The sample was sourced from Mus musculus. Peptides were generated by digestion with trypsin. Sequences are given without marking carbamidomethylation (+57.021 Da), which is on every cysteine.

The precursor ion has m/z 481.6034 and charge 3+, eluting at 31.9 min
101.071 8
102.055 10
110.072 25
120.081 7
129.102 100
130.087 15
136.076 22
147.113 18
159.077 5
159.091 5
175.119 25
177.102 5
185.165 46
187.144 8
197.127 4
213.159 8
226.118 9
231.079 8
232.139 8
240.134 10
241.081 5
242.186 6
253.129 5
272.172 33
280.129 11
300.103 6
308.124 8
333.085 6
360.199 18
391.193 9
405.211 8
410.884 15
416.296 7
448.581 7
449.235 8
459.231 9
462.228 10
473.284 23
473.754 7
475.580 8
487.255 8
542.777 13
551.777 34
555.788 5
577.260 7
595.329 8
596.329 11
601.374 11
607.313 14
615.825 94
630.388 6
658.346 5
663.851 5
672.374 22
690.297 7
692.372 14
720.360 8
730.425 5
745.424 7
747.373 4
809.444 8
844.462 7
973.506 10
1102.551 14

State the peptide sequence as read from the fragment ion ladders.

The precursor has m/z 481.6034 and charge 3+, which gives a neutral mass of 1441.788 Da.

From the C-terminus, the y series, with water plus one proton (19.018) as its origin:
y1 175.119: +156.101 = R
y2 232.139: +57.020 = G
y3 360.199: +128.060 = Q
y4 473.284: +113.085 = L/I
y5 601.374: +128.090 = K
y6 730.425: +129.051 = E
y7 844.462: +114.037 = N
y8 973.506: +129.044 = E
y9 1102.551: +129.045 = E
The whole peptide (MH+) lies 340.24 above the last y ion, matching a stretch of undetermined residues

What the steps support is <340.24>EENEKLQGR; they leave the rest open. L is written for L/I.

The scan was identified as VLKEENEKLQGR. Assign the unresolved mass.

340.24: VLK, 340.247 by calculation
The peptide's calculated mass is 1441.789 Da.

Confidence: 99%
Fragment annotation: {"615.825": "y10^2", "185.165": "a2", "551.777": "y9^2", "175.119": "y1", "473.284": "y4", "672.374": "y11^2", "360.199": "y3", "410.884": "y10^3", "607.313": "y10-NH3^2", "1102.551": "y9", "542.777": "y9-H2O^2", "601.374": "y5", "102.055": "Imm-E", "973.506": "y8", "232.139": "y2", "213.159": "b2", "487.255": "y8^2", "101.071": "Imm-Q", "448.581": "y11^3", "844.462": "y7", "242.186": "internal LK", "730.425": "y6", "663.851": "y11-NH3^2"}